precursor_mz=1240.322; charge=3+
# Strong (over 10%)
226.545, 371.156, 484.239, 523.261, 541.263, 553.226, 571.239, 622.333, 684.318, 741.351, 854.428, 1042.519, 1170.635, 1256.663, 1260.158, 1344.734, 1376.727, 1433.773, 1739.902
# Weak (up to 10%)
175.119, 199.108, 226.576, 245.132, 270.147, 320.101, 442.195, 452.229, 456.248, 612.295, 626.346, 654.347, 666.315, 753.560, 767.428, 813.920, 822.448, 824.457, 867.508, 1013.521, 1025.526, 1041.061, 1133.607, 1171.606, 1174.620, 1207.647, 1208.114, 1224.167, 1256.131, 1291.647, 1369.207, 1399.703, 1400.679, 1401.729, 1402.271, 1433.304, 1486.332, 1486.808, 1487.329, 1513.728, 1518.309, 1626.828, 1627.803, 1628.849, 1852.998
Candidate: (+42.01)-SAPTGDIGLIGLAVM(+15.99)GQNLILNINDKGYTVVAYNR 0.99
Modifications: acetylation on the N-terminus and oxidation on M15; Theoretical neutral mass: 3717.9400 Da; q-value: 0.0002; Protein: 6-phosphogluconate dehydrogenase, decarboxylating (FOMPIDRAFT_1021897, S8G1G7); Stretches of unproven order: S1-D6, G11-L19, N22-I23, N24-D25, G27-Y28, T29-V30, Y33-N34
Peaks accounted for:
175.119: y1
270.147: a3
371.156: internal-PTGD
452.229: y3
484.239: internal-PTGDI
523.261: y4
541.263: internal-PTGDIG
553.226: b6-H2O
571.239: b6
622.333: y5
666.315: b7-H2O
684.318: b7
741.351: b8
813.920: y14++
822.448: y7
854.428: b9
1042.519: y9
1170.635: y10
1344.734: y25-CH4SO++
1376.727: y25++
1399.703: y12
1486.332: y28-CH4SO++
1518.309: y28++
1626.828: y14
1739.902: y15
1852.998: y16

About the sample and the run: Origin (species): Fomitopsis pinicola. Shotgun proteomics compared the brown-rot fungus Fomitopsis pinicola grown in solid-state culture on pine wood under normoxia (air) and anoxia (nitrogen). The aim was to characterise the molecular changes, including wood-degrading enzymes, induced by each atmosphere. Proteins run briefly into SDS-PAGE, excised as a single band, trypsin digested; peptides analysed by LC-MS/MS on an Orbitrap (Q-Exactive HF / Exploris 480). Enzymatic digestion was performed using trypsin. Instrument | Orbitrap Exploris 480.